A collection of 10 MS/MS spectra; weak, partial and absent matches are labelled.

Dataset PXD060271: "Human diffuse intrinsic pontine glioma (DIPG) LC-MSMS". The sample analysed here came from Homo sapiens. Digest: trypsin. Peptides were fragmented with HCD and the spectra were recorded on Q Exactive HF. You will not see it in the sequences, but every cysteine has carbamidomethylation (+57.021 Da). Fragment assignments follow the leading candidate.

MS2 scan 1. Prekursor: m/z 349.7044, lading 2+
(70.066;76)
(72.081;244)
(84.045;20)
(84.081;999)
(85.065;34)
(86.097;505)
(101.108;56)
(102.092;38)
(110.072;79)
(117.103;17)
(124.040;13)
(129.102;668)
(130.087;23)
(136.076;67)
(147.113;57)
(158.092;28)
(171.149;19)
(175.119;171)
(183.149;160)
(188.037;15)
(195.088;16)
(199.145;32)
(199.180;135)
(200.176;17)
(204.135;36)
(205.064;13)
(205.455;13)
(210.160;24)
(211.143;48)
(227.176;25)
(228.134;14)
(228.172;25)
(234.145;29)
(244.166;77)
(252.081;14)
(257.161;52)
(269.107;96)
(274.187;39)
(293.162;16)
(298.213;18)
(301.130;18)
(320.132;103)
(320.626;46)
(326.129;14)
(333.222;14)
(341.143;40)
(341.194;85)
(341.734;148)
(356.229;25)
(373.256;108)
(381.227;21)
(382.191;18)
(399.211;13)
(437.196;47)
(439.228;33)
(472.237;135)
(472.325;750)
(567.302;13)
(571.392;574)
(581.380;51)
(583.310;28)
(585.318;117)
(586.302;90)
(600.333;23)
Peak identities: none made
Putative peptide: no reliable match
Observed mass: 697.394 Da

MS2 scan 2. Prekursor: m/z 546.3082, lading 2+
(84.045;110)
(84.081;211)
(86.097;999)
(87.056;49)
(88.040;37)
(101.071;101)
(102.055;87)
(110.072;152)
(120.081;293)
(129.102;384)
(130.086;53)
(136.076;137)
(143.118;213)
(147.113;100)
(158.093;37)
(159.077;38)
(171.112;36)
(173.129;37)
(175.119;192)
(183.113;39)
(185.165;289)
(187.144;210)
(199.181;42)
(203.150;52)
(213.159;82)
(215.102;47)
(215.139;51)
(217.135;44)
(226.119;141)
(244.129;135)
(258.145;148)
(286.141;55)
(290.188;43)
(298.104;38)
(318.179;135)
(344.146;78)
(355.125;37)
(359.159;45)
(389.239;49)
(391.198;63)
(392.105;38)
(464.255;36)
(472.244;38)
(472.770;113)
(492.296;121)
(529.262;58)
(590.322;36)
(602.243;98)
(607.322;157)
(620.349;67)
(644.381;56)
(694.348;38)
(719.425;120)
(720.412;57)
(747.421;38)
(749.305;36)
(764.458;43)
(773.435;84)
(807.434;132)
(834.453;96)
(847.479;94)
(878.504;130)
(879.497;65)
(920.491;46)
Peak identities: 175.119 [y1] | 492.296 [y4] | 620.349 [y5] | 719.425 [y6] | 847.479 [y7] | 472.770 [y8++] | 158.093 [y1-NH3] | 464.255 [y8-NH3++] | 217.135 [a2] | 84.045 [Imm-Q-NH3] | 101.071 [Imm-Q] | 120.081 [Imm-F]
Putative peptide: FPQVQAFVR
Assignment confidence: very likely
Monoisotopic mass: 1090.5924 Da; Intensity explained: 19%; Species: Homo sapiens; Observed mass: 1090.602 Da

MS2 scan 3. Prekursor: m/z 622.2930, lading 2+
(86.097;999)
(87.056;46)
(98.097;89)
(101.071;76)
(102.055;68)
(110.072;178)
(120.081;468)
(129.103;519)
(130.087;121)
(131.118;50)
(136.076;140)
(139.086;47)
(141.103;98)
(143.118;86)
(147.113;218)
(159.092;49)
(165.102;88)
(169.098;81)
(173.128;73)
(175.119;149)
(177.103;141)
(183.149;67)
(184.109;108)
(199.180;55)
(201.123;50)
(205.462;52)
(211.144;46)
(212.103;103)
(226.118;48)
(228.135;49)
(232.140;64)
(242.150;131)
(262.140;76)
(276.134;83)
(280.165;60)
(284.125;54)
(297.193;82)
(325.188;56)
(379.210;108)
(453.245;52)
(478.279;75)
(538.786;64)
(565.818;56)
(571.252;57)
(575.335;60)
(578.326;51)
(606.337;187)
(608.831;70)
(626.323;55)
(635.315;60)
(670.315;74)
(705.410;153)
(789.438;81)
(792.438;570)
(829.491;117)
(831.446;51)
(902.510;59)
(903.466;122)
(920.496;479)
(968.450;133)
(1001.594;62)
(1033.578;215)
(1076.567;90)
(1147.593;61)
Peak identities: 147.113 [y1] | 635.315 [y6] | 968.450 [y9] | 276.134 [b2] | 129.103 [y1-H2O] | 130.087 [y1-NH3] | 201.123 [y2-NH3] | 101.071 [Imm-Q] | 120.081 [Imm-F] | 159.092 [Imm-W]
Putative peptide: FQAFDWGSSAK
Assignment confidence: toss-up
Observed mass: 1242.571 Da

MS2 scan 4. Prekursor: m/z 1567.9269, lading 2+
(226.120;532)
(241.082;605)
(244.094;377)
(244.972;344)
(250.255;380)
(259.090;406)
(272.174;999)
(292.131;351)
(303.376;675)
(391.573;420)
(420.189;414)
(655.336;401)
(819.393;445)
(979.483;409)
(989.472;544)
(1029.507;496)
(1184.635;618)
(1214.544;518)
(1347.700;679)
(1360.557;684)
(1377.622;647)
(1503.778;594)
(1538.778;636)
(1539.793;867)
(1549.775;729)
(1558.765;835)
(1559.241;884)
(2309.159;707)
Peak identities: none made
Putative peptide: unidentified
Observed mass: 3133.839 Da

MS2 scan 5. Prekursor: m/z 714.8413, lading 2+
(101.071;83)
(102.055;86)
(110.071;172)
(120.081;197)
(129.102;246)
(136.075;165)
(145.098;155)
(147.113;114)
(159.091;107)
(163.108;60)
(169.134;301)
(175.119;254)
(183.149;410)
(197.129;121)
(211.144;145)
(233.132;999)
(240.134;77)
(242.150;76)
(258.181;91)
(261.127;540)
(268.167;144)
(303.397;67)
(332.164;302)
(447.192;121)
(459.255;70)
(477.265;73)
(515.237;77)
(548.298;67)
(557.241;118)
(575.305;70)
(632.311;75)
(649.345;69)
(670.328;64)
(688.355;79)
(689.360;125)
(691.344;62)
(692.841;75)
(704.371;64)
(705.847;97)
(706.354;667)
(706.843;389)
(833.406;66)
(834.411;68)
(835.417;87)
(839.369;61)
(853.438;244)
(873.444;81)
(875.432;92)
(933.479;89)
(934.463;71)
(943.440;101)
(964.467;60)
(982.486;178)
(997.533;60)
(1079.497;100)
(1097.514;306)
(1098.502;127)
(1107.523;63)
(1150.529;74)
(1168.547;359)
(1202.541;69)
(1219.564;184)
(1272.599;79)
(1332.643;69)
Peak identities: none made
Putative peptide: unassigned
Observed mass: 1427.668 Da

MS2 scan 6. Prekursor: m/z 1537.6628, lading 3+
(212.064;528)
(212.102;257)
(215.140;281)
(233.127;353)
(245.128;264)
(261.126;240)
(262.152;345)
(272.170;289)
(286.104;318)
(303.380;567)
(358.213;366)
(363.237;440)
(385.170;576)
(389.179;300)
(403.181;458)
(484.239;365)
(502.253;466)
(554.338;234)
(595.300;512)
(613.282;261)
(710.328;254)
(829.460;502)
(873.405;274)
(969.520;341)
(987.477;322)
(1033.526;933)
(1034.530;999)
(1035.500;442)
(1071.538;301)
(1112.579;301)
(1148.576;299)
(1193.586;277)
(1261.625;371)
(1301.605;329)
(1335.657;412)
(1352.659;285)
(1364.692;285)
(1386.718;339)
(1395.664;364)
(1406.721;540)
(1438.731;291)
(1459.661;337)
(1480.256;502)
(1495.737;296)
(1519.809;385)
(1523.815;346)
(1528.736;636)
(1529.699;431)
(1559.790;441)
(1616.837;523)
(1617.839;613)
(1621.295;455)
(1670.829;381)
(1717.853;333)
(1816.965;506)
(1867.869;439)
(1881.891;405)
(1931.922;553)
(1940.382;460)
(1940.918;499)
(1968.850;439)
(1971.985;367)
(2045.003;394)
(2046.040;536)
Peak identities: none made
Putative peptide: no peptide assigned
Observed mass: 4609.967 Da

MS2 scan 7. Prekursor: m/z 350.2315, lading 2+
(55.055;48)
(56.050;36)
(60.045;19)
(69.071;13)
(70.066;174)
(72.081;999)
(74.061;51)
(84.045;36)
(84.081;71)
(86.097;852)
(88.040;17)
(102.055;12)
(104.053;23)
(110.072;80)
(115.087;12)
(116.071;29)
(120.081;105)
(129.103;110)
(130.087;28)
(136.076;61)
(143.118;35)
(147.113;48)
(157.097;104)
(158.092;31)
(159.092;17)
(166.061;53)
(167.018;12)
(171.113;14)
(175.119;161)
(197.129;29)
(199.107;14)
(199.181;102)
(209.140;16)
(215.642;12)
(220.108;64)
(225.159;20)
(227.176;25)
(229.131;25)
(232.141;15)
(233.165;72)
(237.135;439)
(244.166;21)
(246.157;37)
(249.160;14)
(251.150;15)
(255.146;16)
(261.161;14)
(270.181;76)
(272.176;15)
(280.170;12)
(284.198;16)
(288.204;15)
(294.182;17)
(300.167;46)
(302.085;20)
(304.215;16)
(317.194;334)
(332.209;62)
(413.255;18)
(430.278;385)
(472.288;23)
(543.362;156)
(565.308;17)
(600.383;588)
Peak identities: 175.119 [y1] | 246.157 [y2] | 317.194 [y3] | 430.278 [y4] | 215.642 [y4++] | 543.362 [y5] | 600.383 [y6] | 157.097 [b2] | 270.181 [b3] | 158.092 [y1-NH3] | 229.131 [y2-NH3] | 300.167 [y3-NH3] | 413.255 [y4-NH3] | 129.103 [a2] | 143.118 [int GL-CO] | 171.113 [int GL] | 199.181 [int LI-CO] | 227.176 [int LI] | 284.198 [int GLI] | 72.081 [Imm-V] | 86.097 [Imm-L/I]
Putative peptide: VGLIAAR
Assignment confidence: very likely
Monoisotopic mass: 698.4439 Da; Intensity explained: 69%; Species: Homo sapiens; Observed mass: 698.448 Da

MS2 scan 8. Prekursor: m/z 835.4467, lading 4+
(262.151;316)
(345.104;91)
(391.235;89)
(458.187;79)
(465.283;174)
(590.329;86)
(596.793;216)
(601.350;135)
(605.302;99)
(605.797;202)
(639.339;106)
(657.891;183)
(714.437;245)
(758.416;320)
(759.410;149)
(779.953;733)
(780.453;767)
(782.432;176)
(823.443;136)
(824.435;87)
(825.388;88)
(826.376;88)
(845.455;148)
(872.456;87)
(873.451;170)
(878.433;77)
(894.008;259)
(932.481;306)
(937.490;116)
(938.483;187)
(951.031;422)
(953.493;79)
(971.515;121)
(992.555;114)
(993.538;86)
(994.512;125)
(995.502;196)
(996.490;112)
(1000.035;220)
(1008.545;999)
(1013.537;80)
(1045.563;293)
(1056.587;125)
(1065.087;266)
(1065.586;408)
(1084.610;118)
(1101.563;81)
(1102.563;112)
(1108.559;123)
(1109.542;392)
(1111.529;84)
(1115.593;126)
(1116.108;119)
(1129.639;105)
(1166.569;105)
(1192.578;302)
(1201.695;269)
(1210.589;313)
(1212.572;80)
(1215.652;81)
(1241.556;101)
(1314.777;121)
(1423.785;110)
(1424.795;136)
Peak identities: none made
Putative peptide: none found
Observed mass: 3337.758 Da

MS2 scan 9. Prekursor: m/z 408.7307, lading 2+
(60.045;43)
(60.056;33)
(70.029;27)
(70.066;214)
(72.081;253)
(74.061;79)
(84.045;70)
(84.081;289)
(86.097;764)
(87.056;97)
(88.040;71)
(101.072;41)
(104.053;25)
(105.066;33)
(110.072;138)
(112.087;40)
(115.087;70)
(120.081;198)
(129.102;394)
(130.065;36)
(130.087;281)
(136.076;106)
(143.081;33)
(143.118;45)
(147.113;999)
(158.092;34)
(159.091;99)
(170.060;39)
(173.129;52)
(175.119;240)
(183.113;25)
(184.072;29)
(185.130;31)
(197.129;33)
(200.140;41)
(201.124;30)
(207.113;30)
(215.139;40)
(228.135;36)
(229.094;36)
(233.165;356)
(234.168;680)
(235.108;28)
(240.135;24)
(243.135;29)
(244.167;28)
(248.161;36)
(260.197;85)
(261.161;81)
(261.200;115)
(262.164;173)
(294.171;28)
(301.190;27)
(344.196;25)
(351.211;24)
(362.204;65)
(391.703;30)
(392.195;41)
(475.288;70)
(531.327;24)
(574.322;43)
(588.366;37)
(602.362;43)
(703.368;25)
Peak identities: none made
Putative peptide: no peptide assigned
Observed mass: 815.447 Da

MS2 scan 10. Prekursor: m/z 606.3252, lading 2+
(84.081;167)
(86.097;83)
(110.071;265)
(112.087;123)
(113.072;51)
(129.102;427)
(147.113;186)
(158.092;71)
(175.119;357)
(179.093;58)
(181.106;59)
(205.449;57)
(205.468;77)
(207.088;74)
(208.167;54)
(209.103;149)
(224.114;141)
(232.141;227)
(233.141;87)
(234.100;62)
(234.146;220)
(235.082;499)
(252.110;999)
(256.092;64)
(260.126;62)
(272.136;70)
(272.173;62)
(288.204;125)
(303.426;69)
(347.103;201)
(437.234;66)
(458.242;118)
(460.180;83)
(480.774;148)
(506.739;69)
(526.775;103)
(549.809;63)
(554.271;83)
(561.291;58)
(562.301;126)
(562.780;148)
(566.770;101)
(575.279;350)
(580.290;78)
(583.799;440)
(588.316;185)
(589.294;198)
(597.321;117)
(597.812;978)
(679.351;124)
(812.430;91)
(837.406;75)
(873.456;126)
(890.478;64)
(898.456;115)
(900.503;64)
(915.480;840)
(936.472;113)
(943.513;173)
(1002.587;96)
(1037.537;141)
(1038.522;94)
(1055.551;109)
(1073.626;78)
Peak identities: none made
Putative peptide: no confident match
Observed mass: 1210.636 Da